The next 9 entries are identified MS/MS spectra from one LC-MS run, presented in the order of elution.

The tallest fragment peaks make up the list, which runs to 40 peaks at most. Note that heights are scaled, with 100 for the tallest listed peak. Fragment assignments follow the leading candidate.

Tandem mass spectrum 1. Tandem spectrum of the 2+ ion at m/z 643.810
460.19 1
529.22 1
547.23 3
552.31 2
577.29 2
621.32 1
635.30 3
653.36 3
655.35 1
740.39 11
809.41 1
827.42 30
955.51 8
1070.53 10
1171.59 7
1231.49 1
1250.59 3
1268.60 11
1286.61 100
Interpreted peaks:
- 552.31: y4
- 653.36: y5
- 740.39: y6
- 827.42: y7
- 955.51: y8
- 1070.53: y9
- 1171.59: y10
- 460.19: b4
- 547.23: b5
- 809.41: y7-H2O
- 577.29: y10-H2O(2+)
- 529.22: b5-H2O
- 1286.61: precursor
Putative IDs:
- DTDKSSTYTLR 99%
Mods: none | Share of listed intensity explained: 90% | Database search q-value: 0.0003 | Neutral mass: 1285.605 Da

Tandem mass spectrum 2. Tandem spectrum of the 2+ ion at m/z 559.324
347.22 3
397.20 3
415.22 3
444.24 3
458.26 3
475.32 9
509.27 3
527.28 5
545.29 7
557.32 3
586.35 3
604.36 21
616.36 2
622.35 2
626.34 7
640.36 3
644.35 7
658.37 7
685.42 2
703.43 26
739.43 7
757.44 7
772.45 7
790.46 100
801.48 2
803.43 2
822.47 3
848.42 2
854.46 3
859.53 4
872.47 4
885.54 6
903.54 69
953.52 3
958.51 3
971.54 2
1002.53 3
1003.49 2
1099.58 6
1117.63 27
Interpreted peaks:
- 475.32: y4
- 604.36: y5
- 703.43: y6
- 790.46: y7
- 903.54: y8
- 872.47: b8
- 971.54: b9
- 586.35: y5-H2O
- 685.42: y6-H2O
- 772.45: y7-H2O
- 885.54: y8-H2O
- 397.20: b4-H2O
- 854.46: b8-H2O
- 953.52: b9-H2O
- 1117.63: precursor
- 444.24: int SVEK
- 458.26: int VEKT
Putative IDs:
- DVISVEKTVK 99%
Mods: none | Share of listed intensity explained: 76% | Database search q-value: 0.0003 | Neutral mass: 1116.633 Da

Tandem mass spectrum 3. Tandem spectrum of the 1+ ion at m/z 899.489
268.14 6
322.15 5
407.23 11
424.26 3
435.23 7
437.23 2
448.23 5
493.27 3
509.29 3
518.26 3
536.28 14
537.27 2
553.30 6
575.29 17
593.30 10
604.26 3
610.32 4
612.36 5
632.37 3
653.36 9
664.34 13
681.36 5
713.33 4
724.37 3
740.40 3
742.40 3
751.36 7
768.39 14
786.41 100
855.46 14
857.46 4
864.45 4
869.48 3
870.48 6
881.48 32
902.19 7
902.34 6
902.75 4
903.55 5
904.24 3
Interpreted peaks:
- 448.23: y5
- 632.37: y7
- 268.14: b2
- 553.30: b5
- 610.32: b6
- 681.36: b7
- 768.39: b8
- 435.23: b4-NH3
- 536.28: b5-NH3
- 593.30: b6-NH3
- 664.34: b7-NH3
- 751.36: b8-NH3
- 653.36: a7
- 740.40: a8
- 881.48: precursor-H2O
Putative IDs:
- (-17.03)-QRAITGASL 99%
Mods: cyclisation to pyroglutamate on the N-terminus | Share of listed intensity explained: 38% | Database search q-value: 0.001 | Neutral mass: 898.482 Da

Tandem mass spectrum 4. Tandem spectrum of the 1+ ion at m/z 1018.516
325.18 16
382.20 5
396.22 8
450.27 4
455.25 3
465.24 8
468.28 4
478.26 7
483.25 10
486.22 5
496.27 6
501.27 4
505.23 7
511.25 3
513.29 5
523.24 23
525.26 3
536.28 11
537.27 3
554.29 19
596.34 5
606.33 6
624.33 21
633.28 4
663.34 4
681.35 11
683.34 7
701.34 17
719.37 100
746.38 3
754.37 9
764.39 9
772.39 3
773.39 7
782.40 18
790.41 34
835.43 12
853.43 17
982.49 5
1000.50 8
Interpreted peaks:
- 523.24: y5
- 719.37: y7
- 790.41: y8
- 496.27: b5
- 624.33: b6
- 681.35: b7
- 782.40: b8
- 853.43: b9
- 505.23: y5-H2O
- 772.39: y8-H2O
- 478.26: b5-H2O
- 606.33: b6-H2O
- 663.34: b7-H2O
- 764.39: b8-H2O
- 835.43: b9-H2O
- 468.28: a5
- 596.34: a6
- 1000.50: precursor-H2O
- 325.18: int PVQ
- 382.20: int PVQG
- 396.22: int APVQ
- 483.25: int PVQGT
- 554.29: int PVQGTA
Putative IDs:
- EVAPVQGTAF 99%
Mods: none | Share of listed intensity explained: 78% | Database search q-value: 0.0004 | Neutral mass: 1017.509 Da

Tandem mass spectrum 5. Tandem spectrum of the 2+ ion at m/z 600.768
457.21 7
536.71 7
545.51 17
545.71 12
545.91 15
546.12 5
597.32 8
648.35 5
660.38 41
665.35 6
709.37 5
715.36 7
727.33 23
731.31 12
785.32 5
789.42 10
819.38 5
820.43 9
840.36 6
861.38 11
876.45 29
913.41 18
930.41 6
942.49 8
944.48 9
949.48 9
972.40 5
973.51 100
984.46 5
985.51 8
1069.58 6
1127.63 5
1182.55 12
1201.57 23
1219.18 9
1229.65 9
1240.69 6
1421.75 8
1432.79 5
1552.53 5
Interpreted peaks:
- 727.33: y6
- 913.41: y7
- 457.21: y7(2+)
- 861.38: b7
Putative IDs:
- DTAWKQMSSF 90%
Mods: none | Share of listed intensity explained: 12% | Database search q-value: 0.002 | Neutral mass: 1199.521 Da

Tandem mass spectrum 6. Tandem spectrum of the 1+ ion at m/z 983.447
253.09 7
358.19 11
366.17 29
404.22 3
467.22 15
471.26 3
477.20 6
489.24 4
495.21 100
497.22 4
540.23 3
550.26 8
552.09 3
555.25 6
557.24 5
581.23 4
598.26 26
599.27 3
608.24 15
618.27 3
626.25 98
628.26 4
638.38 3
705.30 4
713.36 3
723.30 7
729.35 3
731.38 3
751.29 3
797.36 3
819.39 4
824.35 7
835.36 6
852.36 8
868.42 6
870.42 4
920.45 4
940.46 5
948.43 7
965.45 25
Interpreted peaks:
- 358.19: y3
- 489.24: y4
- 618.27: y5
- 731.38: y6
- 868.42: y7
- 253.09: b2
- 366.17: b3
- 495.21: b4
- 626.25: b5
- 723.30: b6
- 852.36: b7
- 713.36: y6-H2O
- 477.20: b4-H2O
- 608.24: b5-H2O
- 705.30: b6-H2O
- 467.22: a4
- 598.26: a5
- 824.35: a7
- 965.45: precursor-H2O
- 599.27: a5 13C
Putative IDs:
- DHLEMPEL 99%
Mods: none | Share of listed intensity explained: 82% | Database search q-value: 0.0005 | Neutral mass: 982.440 Da

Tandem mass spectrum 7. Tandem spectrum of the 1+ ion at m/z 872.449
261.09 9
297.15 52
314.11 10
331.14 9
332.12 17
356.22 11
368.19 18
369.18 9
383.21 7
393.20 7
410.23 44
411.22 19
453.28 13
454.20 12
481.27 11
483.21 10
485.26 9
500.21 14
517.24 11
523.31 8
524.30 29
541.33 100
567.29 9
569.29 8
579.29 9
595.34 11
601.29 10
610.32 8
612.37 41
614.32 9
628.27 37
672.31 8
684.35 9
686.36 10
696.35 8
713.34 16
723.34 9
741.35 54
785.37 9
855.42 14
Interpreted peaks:
- 541.33: y5
- 612.37: y6
- 261.09: b2
- 332.12: b3
- 500.21: b5
- 628.27: b6
- 741.35: b7
- 524.30: y5-NH3
- 595.34: y6-NH3
- 723.34: b7-H2O
- 855.42: precursor-NH3
- 297.15: int PAQ
- 368.19: int APAQ
- 369.18: int EAPA
- 410.23: int PAQL
Putative IDs:
- MEAPAQLL 99%
Mods: none | Share of listed intensity explained: 64% | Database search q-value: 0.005 | Neutral mass: 871.442 Da

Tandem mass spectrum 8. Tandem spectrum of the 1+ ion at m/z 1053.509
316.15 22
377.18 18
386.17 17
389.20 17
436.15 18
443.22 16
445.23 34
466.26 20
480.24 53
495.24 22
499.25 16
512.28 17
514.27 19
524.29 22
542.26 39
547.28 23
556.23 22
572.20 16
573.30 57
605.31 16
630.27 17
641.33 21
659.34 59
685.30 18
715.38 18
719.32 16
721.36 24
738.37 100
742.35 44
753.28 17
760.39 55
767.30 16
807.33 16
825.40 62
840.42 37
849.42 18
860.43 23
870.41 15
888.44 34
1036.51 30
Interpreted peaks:
- 542.26: y4
- 641.33: y5
- 738.37: y6
- 825.40: y7
- 316.15: b3
- 512.28: b5
- 659.34: b6
- 760.39: b7
- 888.44: b8
- 377.18: y3-H2O
- 721.36: y6-NH3
- 742.35: b7-H2O
- 870.41: b8-H2O
- 1036.51: precursor-NH3
- 573.30: int PVFTQ
Putative IDs:
- EVSPVFTQF 99%
Mods: none | Share of listed intensity explained: 53% | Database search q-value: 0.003 | Neutral mass: 1052.502 Da

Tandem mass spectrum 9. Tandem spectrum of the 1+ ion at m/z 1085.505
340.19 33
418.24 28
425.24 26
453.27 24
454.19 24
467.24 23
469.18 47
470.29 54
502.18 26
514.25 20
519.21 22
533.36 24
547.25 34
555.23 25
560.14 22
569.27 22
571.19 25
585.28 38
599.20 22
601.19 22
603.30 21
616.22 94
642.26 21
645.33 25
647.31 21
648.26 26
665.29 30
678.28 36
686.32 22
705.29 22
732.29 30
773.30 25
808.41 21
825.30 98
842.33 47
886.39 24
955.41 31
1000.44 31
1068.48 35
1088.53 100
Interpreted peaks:
- 470.29: y4
- 502.18: b4
- 616.22: b5
- 453.27: y4-NH3
- 599.20: b5-NH3
- 1068.48: precursor-NH3
Putative IDs:
- (-17.03)-QMMQNPQIL 90%
Mods: cyclisation to pyroglutamate on the N-terminus | Share of listed intensity explained: 19% | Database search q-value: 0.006 | Neutral mass: 1084.498 Da

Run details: Species sampled: Homo sapiens. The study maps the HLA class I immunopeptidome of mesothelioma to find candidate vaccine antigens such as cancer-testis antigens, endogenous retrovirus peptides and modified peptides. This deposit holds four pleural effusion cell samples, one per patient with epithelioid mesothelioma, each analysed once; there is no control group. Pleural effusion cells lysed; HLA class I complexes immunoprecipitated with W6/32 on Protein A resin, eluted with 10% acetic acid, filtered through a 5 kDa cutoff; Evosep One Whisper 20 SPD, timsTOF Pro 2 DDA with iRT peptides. Recorded for this sample: material: pleural effusion cells; clinical group: epithelioid malignant pleural mesothelioma; extract: HLA class I peptides (W6/32 immunoprecipitation). Protease digestion: not performed. Mass spectrometer: Bruker Daltonics timsTOF series.